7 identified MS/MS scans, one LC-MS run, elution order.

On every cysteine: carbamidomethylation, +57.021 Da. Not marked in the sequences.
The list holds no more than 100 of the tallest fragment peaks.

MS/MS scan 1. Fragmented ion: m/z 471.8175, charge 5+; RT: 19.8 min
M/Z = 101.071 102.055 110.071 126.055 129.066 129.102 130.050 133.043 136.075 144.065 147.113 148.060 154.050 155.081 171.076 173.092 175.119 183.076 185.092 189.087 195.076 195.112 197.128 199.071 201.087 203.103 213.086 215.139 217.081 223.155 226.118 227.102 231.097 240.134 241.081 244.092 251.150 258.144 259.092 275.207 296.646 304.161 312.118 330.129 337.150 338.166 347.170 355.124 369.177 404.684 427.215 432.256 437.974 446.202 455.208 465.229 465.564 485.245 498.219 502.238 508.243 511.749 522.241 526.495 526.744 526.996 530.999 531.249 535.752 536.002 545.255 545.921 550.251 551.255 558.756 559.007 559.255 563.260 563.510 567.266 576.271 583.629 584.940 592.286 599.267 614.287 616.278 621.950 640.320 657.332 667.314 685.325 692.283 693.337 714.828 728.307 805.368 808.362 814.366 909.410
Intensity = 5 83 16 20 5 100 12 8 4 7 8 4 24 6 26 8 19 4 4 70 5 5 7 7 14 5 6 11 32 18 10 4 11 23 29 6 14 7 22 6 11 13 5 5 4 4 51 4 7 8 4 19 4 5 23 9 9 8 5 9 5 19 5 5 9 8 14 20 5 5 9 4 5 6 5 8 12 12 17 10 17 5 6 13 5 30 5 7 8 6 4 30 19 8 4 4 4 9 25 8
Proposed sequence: SEEKETEENKELTDTCKER - almost certain, 99%
Calculated mass: 2354.0544 Da
Intensity explained: 38%
Protein match: SWI/SNF complex subunit SMARCC1 (SMARCC1, Q92922)
Position in protein: 830-848
Interpreted peaks:
* 175.12 = y1
* 304.16 = y2
* 432.26 = y3
* 592.29 = y4
* 296.65 = y4^2+
* 693.34 = y5
* 347.17 = y5^2+
* 808.36 = y6
* 404.68 = y6^2+
* 909.41 = y7
* 455.21 = y7^2+
* 511.75 = y8^2+
* 576.27 = y9^2+
* 640.32 = y10^2+
* 427.22 = y10^3+
* 465.23 = y11^3+
* 508.24 = y12^3+
* 551.26 = y13^3+
* 584.94 = y14^3+
* 217.08 = b2
* 338.17 = y5-H2O^2+
* 446.20 = y7-H2O^2+
* 567.27 = y9-H2O^2+
* 199.07 = b2-H2O
* 714.83 = b12-H2O^2+
* 189.09 = a2
* 102.06 = imm(E)
* 133.04 = imm(C(cam))
* 465.56 = y11^3+ iso1

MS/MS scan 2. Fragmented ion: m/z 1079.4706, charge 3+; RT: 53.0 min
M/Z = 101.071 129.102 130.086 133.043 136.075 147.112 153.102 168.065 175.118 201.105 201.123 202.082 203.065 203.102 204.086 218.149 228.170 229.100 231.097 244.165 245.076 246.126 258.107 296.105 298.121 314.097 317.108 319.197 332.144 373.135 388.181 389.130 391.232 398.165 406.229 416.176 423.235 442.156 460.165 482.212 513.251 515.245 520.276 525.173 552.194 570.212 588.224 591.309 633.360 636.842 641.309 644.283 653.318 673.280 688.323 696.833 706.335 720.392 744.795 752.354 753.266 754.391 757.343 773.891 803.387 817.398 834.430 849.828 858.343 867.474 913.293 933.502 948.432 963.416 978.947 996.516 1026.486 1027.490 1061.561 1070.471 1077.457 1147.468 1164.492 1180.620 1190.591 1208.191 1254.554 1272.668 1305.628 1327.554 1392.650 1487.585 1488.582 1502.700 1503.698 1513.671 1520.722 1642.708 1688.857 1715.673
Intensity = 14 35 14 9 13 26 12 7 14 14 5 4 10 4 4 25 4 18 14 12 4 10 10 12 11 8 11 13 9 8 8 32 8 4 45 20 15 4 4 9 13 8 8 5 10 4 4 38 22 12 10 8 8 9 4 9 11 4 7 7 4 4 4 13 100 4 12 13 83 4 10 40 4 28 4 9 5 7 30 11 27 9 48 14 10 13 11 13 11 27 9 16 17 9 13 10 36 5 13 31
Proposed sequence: KVYELSNVQEDSQPMCYSNCPDGQSTAK isolated at M+1 - highly likely, 90%
Calculated mass: 3234.3904 Da
Intensity explained: 72%
Protein match: Intercellular adhesion molecule 1 (ICAM1, P05362)
Position in protein: 77-104
Interpreted peaks:
* 147.11 = y1
* 218.15 = y2
* 319.20 = y3
* 406.23 = y4
* 591.31 = y6
* 706.34 = y7
* 803.39 = y8
* 963.42 = y9
* 482.21 = y9^2+
* 1077.46 = y10
* 1164.49 = y11
* 1327.55 = y12
* 1487.59 = y13
* 1715.67 = y15
* 858.34 = y15^2+
* 228.17 = b2
* 391.23 = b3
* 520.28 = b4
* 633.36 = b5
* 720.39 = b6
* 834.43 = b7
* 933.50 = b8
* 1061.56 = b9
* 1190.59 = b10
* 1305.63 = b11
* 653.32 = b11^2+
* 1392.65 = b12
* 696.83 = b12^2+
* 1520.72 = b13
* 129.10 = y1-H2O
* 130.09 = y1-NH3
* 201.12 = y2-NH3
* 688.32 = y7-H2O
* 1147.47 = y11-NH3
* 849.83 = y15-NH3^2+
* 1502.70 = b13-H2O
* 1503.70 = b13-NH3
* 752.35 = b13-NH3^2+
* 201.11 = int PM-CO
* 202.08 = int SN
* 203.07 = int DS
* 229.10 = int PM
* 245.08 = int ED
* 258.11 = int QE
* 373.14 = int QED
* 388.18 = int QSTA
* 389.13 = int PMC
* 398.17 = int PDGQ
* 460.17 = int QEDS
* 525.17 = int CYSN
* 552.19 = int PMCY
* 753.27 = int PMCYSN
* 101.07 = imm(Q)
* 133.04 = imm(C(cam))
* 136.08 = imm(Y)
* 1488.58 = y13 iso1

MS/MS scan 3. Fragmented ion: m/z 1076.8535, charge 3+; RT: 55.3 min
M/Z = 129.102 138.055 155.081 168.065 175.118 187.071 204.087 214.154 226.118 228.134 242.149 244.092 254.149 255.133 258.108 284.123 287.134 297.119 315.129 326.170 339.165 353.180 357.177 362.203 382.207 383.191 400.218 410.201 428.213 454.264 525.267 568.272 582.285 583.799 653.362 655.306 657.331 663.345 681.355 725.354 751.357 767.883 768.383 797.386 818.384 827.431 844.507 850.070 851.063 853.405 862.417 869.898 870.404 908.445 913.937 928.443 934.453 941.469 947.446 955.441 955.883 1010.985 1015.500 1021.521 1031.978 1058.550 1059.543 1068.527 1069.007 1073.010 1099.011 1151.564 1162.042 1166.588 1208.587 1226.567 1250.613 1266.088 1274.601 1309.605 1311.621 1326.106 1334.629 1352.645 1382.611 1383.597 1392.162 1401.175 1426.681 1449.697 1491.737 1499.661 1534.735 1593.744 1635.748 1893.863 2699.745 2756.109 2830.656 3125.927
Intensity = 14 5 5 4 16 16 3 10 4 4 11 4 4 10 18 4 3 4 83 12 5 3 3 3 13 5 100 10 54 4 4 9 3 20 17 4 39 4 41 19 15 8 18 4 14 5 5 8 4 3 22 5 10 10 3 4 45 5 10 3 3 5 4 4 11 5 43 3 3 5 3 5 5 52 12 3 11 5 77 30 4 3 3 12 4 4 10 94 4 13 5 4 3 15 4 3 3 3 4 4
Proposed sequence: GEAGIPGVPGAKGEDGKDGSPGEPGANGLPGAAGER - highly likely, 90%
Calculated mass: 3227.5443 Da
Intensity explained: 64%
Protein match: Collagen alpha-1(III) chain (COL3A1, P02461)
Position in protein: 450-485
Interpreted peaks:
* 175.12 = y1
* 657.33 = y7
* 827.43 = y9
* 941.47 = y10
* 1166.59 = y13
* 583.80 = y13^2+
* 1352.65 = y15
* 1449.70 = y16
* 725.35 = y16^2+
* 1593.74 = y18
* 797.39 = y18^2+
* 947.45 = y21^2+
* 1162.04 = y25^2+
* 1274.60 = y28^2+
* 1401.18 = y31^2+
* 187.07 = b2
* 258.11 = b3
* 315.13 = b4
* 428.21 = b5
* 525.27 = b6
* 582.29 = b7
* 681.36 = b8
* 1031.98 = b23^2+
* 287.13 = y2-NH3
* 1334.63 = y15-H2O
* 1266.09 = y28-NH3^2+
* 1392.16 = y31-H2O^2+
* 297.12 = b4-H2O
* 410.20 = b5-H2O
* 663.35 = b8-H2O
* 400.22 = a5
* 653.36 = a8
* 155.08 = int PG
* 226.12 = int PGA
* 242.15 = int AGI
* 254.15 = int PGV
* 284.12 = int PGE
* 382.21 = int NGLP

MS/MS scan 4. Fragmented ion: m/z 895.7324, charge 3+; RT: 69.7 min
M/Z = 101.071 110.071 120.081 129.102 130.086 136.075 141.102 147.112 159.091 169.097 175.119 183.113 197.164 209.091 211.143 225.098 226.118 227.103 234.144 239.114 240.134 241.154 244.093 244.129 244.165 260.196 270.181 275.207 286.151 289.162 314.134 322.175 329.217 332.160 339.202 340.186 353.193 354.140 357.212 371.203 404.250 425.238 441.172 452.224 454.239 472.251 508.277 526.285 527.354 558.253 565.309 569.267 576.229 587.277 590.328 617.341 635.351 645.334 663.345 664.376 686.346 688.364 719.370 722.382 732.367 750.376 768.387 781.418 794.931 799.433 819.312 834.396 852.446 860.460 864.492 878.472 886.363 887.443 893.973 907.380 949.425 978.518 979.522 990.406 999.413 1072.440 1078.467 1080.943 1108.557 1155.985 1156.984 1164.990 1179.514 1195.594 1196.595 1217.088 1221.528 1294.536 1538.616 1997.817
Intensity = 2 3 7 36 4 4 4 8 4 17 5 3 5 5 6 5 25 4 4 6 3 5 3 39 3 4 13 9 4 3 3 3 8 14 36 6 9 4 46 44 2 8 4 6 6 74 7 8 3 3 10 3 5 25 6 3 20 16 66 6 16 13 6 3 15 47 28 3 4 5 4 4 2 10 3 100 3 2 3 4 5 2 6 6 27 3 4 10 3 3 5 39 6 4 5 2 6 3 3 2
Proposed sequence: DKLPAYPESFDQDTEDDEWEKK - almost certain, 99%
Calculated mass: 2684.1766 Da
Intensity explained: 40%
Protein match: Leucine-rich repeat-containing protein 17 (LRRC17, Q8N6Y2)
Position in protein: 403-424
Interpreted peaks:
* 147.11 = y1
* 275.21 = y2
* 404.25 = y3
* 590.33 = y4
* 719.37 = y5
* 834.40 = y6
* 949.43 = y7
* 1078.47 = y8
* 1179.51 = y9
* 1294.54 = y10
* 886.36 = y14^2+
* 1997.82 = y16
* 999.41 = y16^2+
* 1080.94 = y17^2+
* 1164.99 = y19^2+
* 1221.53 = y20^2+
* 244.13 = b2
* 357.21 = b3
* 688.36 = b6
* 129.10 = y1-H2O
* 130.09 = y1-NH3
* 990.41 = y16-H2O^2+
* 1072.44 = y17-NH3^2+
* 1155.99 = y19-H2O^2+
* 226.12 = b2-H2O
* 227.10 = b2-NH3
* 339.20 = b3-H2O
* 340.19 = b3-NH3
* 508.28 = b5-NH3
* 768.39 = b7-NH3
* 329.22 = a3
* 314.13 = int PES
* 332.16 = int PAY
* 558.25 = int PAYPE
* 576.23 = int PESFD
* 101.07 = imm(Q)
* 120.08 = imm(F)
* 136.08 = imm(Y)
* 159.09 = imm(W)

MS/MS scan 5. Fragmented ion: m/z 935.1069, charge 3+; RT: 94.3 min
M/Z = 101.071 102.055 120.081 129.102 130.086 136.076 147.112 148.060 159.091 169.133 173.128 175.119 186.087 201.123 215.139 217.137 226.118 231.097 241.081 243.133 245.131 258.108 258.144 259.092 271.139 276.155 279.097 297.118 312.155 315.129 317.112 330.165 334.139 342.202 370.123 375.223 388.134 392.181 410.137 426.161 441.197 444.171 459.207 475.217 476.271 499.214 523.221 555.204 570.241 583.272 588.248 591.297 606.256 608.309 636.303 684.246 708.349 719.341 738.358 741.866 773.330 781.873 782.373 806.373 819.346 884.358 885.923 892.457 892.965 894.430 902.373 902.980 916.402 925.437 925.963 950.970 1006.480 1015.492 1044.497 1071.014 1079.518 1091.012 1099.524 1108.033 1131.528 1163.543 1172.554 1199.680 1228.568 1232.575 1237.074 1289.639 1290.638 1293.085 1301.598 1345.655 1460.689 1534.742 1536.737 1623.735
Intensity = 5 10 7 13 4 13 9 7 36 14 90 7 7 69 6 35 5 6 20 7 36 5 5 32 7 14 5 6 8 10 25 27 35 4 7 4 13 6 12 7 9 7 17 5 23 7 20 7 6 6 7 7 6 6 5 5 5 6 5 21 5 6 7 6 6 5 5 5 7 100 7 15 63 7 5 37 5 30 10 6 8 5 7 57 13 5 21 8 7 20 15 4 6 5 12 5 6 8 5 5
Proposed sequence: SLEEEGQELPQSADVQRWEDTVEK isolated at M+1 - highly likely, 90%
Calculated mass: 2801.2992 Da
Intensity explained: 63%
Protein match: Nestin (NES, P48681)
Position in protein: 934-957
Interpreted peaks:
* 147.11 = y1
* 276.16 = y2
* 375.22 = y3
* 476.27 = y4
* 591.30 = y5
* 1289.64 = y10
* 738.36 = y12^2+
* 781.87 = y13^2+
* 894.43 = y15^2+
* 950.97 = y16^2+
* 1015.49 = y17^2+
* 1079.52 = y18^2+
* 1108.03 = y19^2+
* 1172.55 = y20^2+
* 1237.07 = y21^2+
* 1301.60 = y22^2+
* 201.12 = b2
* 330.17 = b3
* 459.21 = b4
* 588.25 = b5
* 773.33 = b7
* 902.37 = b8
* 129.10 = y1-H2O
* 130.09 = y1-NH3
* 258.14 = y2-H2O
* 885.92 = y15-NH3^2+
* 1006.48 = y17-H2O^2+
* 1071.01 = y18-NH3^2+
* 1099.52 = y19-NH3^2+
* 1163.54 = y20-H2O^2+
* 1228.57 = y21-NH3^2+
* 1293.09 = y22-NH3^2+
* 312.16 = b3-H2O
* 441.20 = b4-H2O
* 570.24 = b5-H2O
* 884.36 = b8-H2O
* 173.13 = a2
* 186.09 = int GQ
* 215.14 = int LE-CO
* 226.12 = int PQ
* 231.10 = int EE-CO
* 241.08 = int EE-H2O
* 243.13 = int LE
* 258.11 = int QE
* 259.09 = int EE
* 297.12 = int EGQ-H2O
* 315.13 = int EGQ
* 370.12 = int EEE-H2O
* 388.13 = int EEE
* 444.17 = int EEGQ
* 499.21 = int PQSAD
* 101.07 = imm(Q)
* 102.06 = imm(E)
* 159.09 = imm(W)
* 782.37 = y13^2+ iso1
* 1290.64 = y10 iso1

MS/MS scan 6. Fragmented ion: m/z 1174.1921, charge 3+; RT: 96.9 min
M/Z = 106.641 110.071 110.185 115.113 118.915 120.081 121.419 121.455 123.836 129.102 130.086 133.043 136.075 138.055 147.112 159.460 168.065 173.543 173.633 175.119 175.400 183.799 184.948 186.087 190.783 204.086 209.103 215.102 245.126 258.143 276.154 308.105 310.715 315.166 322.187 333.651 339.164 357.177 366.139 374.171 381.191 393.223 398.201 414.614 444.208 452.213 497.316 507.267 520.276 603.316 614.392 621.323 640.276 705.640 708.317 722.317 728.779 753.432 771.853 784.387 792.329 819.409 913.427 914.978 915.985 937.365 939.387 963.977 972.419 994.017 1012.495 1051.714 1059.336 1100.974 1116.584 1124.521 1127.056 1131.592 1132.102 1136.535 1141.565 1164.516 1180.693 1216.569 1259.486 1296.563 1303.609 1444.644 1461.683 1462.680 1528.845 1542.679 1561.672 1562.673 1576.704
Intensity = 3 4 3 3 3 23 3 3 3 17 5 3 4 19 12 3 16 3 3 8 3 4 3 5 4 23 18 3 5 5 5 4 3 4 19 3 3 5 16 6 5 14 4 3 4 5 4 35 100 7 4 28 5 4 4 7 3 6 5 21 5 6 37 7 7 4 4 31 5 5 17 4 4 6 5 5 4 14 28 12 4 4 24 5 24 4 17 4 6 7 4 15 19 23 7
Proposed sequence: AHIANPSGASTECFVTDNADGTYQVEYTPFEK isolated at M+1 - highly likely, 90%
Calculated mass: 3518.5572 Da
Intensity explained: 52%
Protein match: Filamin-B (FLNB, O75369)
Position in protein: 1268-1299
Interpreted peaks:
* 147.11 = y1
* 276.15 = y2
* 520.28 = y4
* 621.32 = y5
* 784.39 = y6
* 913.43 = y7
* 1012.50 = y8
* 1303.61 = y10
* 1461.68 = y12
* 1576.70 = y13
* 209.10 = b2
* 322.19 = b3
* 393.22 = b4
* 507.27 = b5
* 819.41 = b9
* 1136.54 = b12
* 1296.56 = b13
* 722.32 = b14^2+
* 771.85 = b15^2+
* 129.10 = y1-H2O
* 130.09 = y1-NH3
* 258.14 = y2-H2O
* 603.32 = y5-H2O
* 640.28 = b13-NH3^2+
* 186.09 = int AN
* 245.13 = int PF
* 308.11 = int CF
* 339.16 = int QVE-H2O
* 357.18 = int QVE
* 374.17 = int PFE
* 110.07 = imm(H)
* 120.08 = imm(F)
* 133.04 = imm(C(cam))
* 136.08 = imm(Y)
* 1462.68 = y12 iso1

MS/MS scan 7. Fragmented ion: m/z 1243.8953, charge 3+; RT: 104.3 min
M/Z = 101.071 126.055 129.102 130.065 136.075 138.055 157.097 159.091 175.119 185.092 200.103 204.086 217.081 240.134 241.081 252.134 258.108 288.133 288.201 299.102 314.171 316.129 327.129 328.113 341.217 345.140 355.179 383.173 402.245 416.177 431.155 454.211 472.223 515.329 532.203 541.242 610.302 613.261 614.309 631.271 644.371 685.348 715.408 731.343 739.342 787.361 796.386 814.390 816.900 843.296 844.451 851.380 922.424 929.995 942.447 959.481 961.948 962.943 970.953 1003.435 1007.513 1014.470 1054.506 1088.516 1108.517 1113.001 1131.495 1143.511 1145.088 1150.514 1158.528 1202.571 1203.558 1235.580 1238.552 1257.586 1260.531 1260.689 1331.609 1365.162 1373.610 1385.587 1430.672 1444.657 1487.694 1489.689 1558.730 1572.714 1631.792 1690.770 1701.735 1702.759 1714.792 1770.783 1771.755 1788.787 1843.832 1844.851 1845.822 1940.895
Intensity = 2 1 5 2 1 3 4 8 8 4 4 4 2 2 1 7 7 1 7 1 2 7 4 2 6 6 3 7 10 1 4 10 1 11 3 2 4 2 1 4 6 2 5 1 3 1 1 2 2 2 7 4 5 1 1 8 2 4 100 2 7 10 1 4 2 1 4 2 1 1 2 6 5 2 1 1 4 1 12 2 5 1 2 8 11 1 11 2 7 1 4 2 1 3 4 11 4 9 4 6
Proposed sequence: WEDTVEKDQELAQESPPGMAGVENEDEAELNLR isolated at M+1 - highly likely, 90%
Calculated mass: 3727.6795 Da
Intensity explained: 77%
Protein match: Nestin (NES, P48681)
Position in protein: 951-983
Interpreted peaks:
* 175.12 = y1
* 288.20 = y2
* 402.25 = y3
* 515.33 = y4
* 644.37 = y5
* 715.41 = y6
* 844.45 = y7
* 959.48 = y8
* 1088.52 = y9
* 1202.57 = y10
* 1331.61 = y11
* 1430.67 = y12
* 1487.69 = y13
* 1558.73 = y14
* 1843.83 = y17
* 922.42 = y17^2+
* 1940.90 = y18
* 970.95 = y18^2+
* 1014.47 = y19^2+
* 316.13 = b2
* 431.16 = b3
* 532.20 = b4
* 631.27 = b5
* 1003.44 = b8
* 1131.50 = b9
* 1260.53 = b10
* 1373.61 = b11
* 1444.66 = b12
* 1572.71 = b13
* 851.38 = b14^2+
* 1788.79 = b15
* 942.45 = y8-NH3
* 961.95 = y18-H2O^2+
* 613.26 = b5-H2O
* 1770.78 = b15-H2O
* 1771.76 = b15-NH3
* 288.13 = a2
* 129.10 = int GV-CO
* 157.10 = int GV
* 185.09 = int SP
* 200.10 = int AQ
* 217.08 = int DT
* 252.13 = int PPG
* 258.11 = int QE
* 314.17 = int ELA
* 327.13 = int QES-H2O
* 341.22 = int LNL
* 345.14 = int QES
* 383.17 = int PPGM
* 416.18 = int AQES
* 454.21 = int PPGMA
* 101.07 = imm(Q)
* 159.09 = imm(W)

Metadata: The sample originates from Homo sapiens. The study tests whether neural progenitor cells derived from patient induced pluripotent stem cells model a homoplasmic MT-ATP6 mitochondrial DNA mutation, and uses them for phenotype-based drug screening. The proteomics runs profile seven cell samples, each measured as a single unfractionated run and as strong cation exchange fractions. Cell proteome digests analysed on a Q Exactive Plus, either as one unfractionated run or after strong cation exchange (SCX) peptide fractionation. Sample conditions: method: strong cation exchange fractionation; extract: strong cation exchange peptide fraction; fraction: SCX fraction 4. The digest was prepared with trypsin. MS/MS fragmentation: HCD.